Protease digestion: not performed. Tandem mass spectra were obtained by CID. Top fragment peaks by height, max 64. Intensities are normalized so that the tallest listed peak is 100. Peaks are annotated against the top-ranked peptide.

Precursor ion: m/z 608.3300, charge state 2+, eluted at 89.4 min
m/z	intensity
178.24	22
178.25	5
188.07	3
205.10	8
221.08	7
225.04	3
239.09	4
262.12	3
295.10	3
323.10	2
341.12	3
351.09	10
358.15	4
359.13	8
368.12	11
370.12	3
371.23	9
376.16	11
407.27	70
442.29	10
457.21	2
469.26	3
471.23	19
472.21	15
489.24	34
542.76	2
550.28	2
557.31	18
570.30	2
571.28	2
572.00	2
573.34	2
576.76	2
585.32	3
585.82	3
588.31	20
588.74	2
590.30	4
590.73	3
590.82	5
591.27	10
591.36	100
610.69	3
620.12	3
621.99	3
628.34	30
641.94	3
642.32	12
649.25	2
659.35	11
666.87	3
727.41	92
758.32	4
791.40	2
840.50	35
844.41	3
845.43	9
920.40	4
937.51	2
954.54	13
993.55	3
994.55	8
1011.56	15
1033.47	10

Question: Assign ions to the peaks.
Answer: y_1 at 205.10, y_2 at 262.12, y_3 at 376.16, y_4 at 489.24, y_5 at 588.31, y_6 at 659.35, y_7 at 845.43, b_3 at 371.23, b_4 at 557.31, b_5 at 628.34, b_6 at 727.41, b_7 at 840.50, b_8 at 954.54, b_9 at 1011.56, y_3-18 at 358.15, y_3-17 at 359.13, y_4-18 at 471.23, y_4-17 at 472.21, y_5-17 at 571.28, y_6-17 at 642.32, b_8-17 at 937.51, b_8-17(2+) at 469.26, b_9-18 at 993.55

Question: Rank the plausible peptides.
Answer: KELWAVLNGW (almost certain)

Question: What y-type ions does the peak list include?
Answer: y1, y2, y3, y4, y5, y6 and y7.

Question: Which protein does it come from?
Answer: Sorcin (SRI, P30626), residues 96 to 105.